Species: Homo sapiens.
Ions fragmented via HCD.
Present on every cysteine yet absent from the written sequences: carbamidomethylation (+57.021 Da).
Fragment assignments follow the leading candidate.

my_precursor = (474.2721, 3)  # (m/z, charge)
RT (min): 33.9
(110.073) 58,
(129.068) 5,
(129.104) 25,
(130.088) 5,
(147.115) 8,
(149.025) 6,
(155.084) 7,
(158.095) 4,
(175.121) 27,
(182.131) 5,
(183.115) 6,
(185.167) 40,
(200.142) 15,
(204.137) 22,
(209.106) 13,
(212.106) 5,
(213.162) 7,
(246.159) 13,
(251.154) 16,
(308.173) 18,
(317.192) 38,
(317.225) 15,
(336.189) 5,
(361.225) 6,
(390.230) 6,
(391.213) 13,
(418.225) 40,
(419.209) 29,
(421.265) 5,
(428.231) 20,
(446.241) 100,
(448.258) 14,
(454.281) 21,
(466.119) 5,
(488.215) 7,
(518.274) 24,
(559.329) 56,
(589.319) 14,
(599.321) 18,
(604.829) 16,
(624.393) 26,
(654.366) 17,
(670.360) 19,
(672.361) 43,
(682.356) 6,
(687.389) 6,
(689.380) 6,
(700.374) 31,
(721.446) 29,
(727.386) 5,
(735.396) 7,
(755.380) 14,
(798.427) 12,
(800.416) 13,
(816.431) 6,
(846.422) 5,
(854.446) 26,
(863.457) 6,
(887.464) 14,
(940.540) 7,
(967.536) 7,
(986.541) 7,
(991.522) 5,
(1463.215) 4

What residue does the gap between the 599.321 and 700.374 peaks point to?
The peaks are 101.053 apart, matching threonine (T) with residue mass 101.048.

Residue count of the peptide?
13 residues.

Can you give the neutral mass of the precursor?
Subtract 1.00728 from the m/z and multiply the result by 3: 1419.794 Da.

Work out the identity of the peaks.
y1	147.12
y2	204.14
y3	317.23
y4	454.28
y6	624.39
y7	721.45
y7 2+	361.23
y11 2+	604.83
y12 2+	654.37
b2	213.16
b5	599.32
b6	700.37
b8	854.45
b9	967.54
y1-H2O	129.10
y1-NH3	130.09
b6-H2O	682.36
b8-NH3 2+	419.21
a2	185.17
int(GLH)	308.17
int(GLHI)	421.27
int(DRDT)	488.22
imm(H)	110.07

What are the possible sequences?
LVDRDTPGLHIGK (confidence 0.99)

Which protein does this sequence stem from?
Short/branched chain specific acyl-CoA dehydrogenase, mitochondrial (ACADSB, P45954), residues 236 to 248.

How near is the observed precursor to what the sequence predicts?
Error in ppm: +7.8 (calculated m/z 474.2684).

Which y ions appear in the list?
y1, y2, y3, y4, y6, y7, y11 and y12.

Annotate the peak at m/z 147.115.
The peak at m/z 147.115 belongs to y1, i.e. the last residue (K), charge 1+.